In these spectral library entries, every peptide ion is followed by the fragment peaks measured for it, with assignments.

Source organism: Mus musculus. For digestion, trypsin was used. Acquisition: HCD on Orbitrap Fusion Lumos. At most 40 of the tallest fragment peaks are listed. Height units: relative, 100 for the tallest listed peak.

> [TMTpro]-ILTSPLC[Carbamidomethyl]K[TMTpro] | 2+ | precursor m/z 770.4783
```text
1386.85 ... 8
1385.70 ... 29
1384.85 ... 100
1383.85 ... 13
1383.67 ... 38
1382.69 ... 12
1380.69 ... 17
1311.78 ... 10
1123.66 ... 24
1122.65 ... 10 (y7)
1090.63 ... 8
1010.57 ... 17
1009.57 ... 10 (y6)
909.52 ... 23
908.52 ... 16 (y5)
822.49 ... 52
821.49 ... 42 (y4)
778.45 ... 10
753.41 ... 8
719.46 ... 24 (b4)
701.45 ... 8 (b4-H2O)
665.37 ... 18
632.43 ... 17 (b3)
611.35 ... 28 (y2)
531.38 ... 36 (b2)
455.23 ... 9
451.32 ... 48 (y1)
440.28 ... 13
418.30 ... 77 (b1)
390.30 ... 37 (a1)
388.29 ... 15
323.22 ... 41
305.21 ... 58 (whole tag)
230.17 ... 62
178.26 ... 47
175.12 ... 19
159.09 ... 10
136.08 ... 13
120.08 ... 13
110.07 ... 18
```
Assignment confidence: high, 99%

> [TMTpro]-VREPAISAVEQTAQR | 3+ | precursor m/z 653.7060
```text
1646.95 ... 13
1270.68 ... 31 (y12)
989.50 ... 42 (y9)
917.49 ... 15
914.99 ... 21
902.99 ... 99
900.48 ... 100
899.98 ... 72
891.48 ... 13
864.52 ... 17
840.49 ... 23 (b5-NH3)
831.44 ... 18 (y7)
793.46 ... 11 (b12 2+)
742.92 ... 24 (b11 2+)
732.37 ... 27 (y6)
678.90 ... 25 (b10 2+)
672.40 ... 21 (b3-NH3)
648.03 ... 16 (parent-NH3 3+)
645.43 ... 12
640.89 ... 20
632.44 ... 18
621.39 ... 11
614.37 ... 21 (b9 2+)
603.32 ... 24 (y5)
583.87 ... 13
580.36 ... 11
564.84 ... 27 (b8 2+)
548.34 ... 20
529.32 ... 17 (b7 2+)
498.81 ... 13
451.32 ... 30
429.26 ... 12 (b5 2+)
388.29 ... 13
345.22 ... 15 (b3 2+)
331.22 ... 16
323.22 ... 14
305.21 ... 17 (whole tag)
230.17 ... 28
178.26 ... 30
175.12 ... 36 (y1)
```
Assignment confidence: high, 99%

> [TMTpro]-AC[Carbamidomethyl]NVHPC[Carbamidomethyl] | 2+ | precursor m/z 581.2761
```text
1005.43 ... 6
886.45 ... 17 (b5)
858.46 ... 14 (a5)
793.00 ... 14
792.50 ... 6
791.49 ... 6
783.98 ... 5
749.39 ... 64 (b4)
730.33 ... 5
729.33 ... 4
721.40 ... 29 (a4)
650.33 ... 56 (b3)
622.33 ... 6 (a3)
549.33 ... 10
536.28 ... 9 (b2)
477.00 ... 7
443.73 ... 5 (b5 2+)
429.73 ... 6
426.24 ... 4
426.21 ... 8
420.99 ... 5
413.16 ... 6 (y3)
409.72 ... 5
395.15 ... 4 (y3-H2O)
376.25 ... 8 (b1)
365.23 ... 4
323.22 ... 12
305.21 ... 8 (whole tag)
276.12 ... 5
276.10 ... 100 (y2)
235.12 ... 5 (internal HP)
230.17 ... 9
179.05 ... 35 (y1)
178.27 ... 9
178.26 ... 15
167.06 ... 13
164.92 ... 6
149.04 ... 8
142.94 ... 5
110.07 ... 34 (immonium H)
```
Assignment confidence: high, 99%

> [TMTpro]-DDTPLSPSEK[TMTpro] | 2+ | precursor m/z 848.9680
```text
1548.86 ... 6
1542.81 ... 9
1538.81 ... 10
1061.61 ... 12 (y7)
956.07 ... 7
933.48 ... 11 (b6)
851.48 ... 10 (y5)
764.45 ... 25 (y4)
636.32 ... 16 (b3)
608.33 ... 6 (a3)
551.81 ... 7
535.27 ... 16 (b2)
489.59 ... 6
451.32 ... 12 (y1)
435.75 ... 6
428.69 ... 6
361.51 ... 6
323.23 ... 8
302.24 ... 6
230.17 ... 9
210.03 ... 7
208.14 ... 5
178.26 ... 100
175.67 ... 6
171.83 ... 5
158.96 ... 5
137.61 ... 5
120.99 ... 4
119.41 ... 4
101.38 ... 3
```
Assignment confidence: high, 99%